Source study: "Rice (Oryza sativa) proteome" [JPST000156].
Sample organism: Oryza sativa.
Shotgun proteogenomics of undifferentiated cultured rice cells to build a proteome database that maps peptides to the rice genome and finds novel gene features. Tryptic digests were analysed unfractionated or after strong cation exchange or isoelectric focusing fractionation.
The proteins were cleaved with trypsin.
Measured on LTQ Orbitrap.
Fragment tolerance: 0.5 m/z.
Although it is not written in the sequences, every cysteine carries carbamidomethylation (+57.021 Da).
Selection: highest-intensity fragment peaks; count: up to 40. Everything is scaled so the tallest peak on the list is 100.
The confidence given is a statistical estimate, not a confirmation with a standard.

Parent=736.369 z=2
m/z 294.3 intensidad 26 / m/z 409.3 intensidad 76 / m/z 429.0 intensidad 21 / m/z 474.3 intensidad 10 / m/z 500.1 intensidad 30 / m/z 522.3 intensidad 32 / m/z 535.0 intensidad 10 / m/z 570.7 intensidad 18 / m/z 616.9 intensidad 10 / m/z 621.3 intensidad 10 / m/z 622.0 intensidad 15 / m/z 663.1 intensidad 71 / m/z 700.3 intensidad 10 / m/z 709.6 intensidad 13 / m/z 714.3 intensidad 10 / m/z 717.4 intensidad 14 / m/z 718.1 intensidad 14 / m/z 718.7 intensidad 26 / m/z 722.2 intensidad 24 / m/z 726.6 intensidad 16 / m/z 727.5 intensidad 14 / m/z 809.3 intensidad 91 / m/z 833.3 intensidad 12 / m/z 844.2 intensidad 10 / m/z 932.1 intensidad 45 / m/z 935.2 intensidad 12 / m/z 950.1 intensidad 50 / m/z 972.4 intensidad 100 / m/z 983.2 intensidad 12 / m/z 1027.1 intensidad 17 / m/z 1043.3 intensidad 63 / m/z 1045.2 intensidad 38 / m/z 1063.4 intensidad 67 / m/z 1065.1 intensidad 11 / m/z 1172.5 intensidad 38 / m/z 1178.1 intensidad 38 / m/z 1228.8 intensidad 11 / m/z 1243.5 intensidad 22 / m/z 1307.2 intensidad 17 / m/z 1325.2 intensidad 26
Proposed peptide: DLAEAYSTVLDFK (99%)
Modifications: none; Cleavages seen: 10 of 12; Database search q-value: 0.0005; Protein match: Os02g0820300 protein (Os02g0820300, Q6K715); Taxon: Oryza sativa; Measured neutral mass: 1470.723 Da; Order not fixed by the main ion series: D1-L2, F12-K13
Peak labels:
m/z 294.3 intensidad 26 y2 / m/z 409.3 intensidad 76 y3 / m/z 429.0 intensidad 21 b4 / m/z 474.3 intensidad 10 none / m/z 500.1 intensidad 30 b5 / m/z 522.3 intensidad 32 y4 or y9²⁺ / m/z 535.0 intensidad 10 none / m/z 570.7 intensidad 18 none / m/z 616.9 intensidad 10 none / m/z 621.3 intensidad 10 y5 / m/z 622.0 intensidad 15 y11²⁺ / m/z 663.1 intensidad 71 b6 / m/z 700.3 intensidad 10 none / m/z 709.6 intensidad 13 none / m/z 714.3 intensidad 10 none / m/z 717.4 intensidad 14 none / m/z 718.1 intensidad 14 none / m/z 718.7 intensidad 26 none / m/z 722.2 intensidad 24 y6 / m/z 726.6 intensidad 16 none / m/z 727.5 intensidad 14 none / m/z 809.3 intensidad 91 y7 / m/z 833.3 intensidad 12 b8-H2O / m/z 844.2 intensidad 10 none / m/z 932.1 intensidad 45 none / m/z 935.2 intensidad 12 none / m/z 950.1 intensidad 50 b9 / m/z 972.4 intensidad 100 y8 / m/z 983.2 intensidad 12 none / m/z 1027.1 intensidad 17 none / m/z 1043.3 intensidad 63 y9 / m/z 1045.2 intensidad 38 none / m/z 1063.4 intensidad 67 b10 / m/z 1065.1 intensidad 11 none / m/z 1172.5 intensidad 38 y10 / m/z 1178.1 intensidad 38 none / m/z 1228.8 intensidad 11 none / m/z 1243.5 intensidad 22 y11 / m/z 1307.2 intensidad 17 none / m/z 1325.2 intensidad 26 none